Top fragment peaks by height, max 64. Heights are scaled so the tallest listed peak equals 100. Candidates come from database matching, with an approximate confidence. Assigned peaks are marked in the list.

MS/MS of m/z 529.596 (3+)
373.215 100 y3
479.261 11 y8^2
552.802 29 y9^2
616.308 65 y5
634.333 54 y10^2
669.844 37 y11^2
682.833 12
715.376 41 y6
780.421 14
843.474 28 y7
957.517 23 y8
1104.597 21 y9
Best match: M[+15.9949]TAYFNKVGWPEK, 99%
Calculated mass: 1585.7599 Da
Explained intensity: 94%
Bonds covered: 8 of 12
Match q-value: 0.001

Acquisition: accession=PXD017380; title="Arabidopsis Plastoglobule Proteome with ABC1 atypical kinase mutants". The sample was prepared from Arabidopsis thaliana. The digestion used trypsin. The peptides were measured on Q Exactive.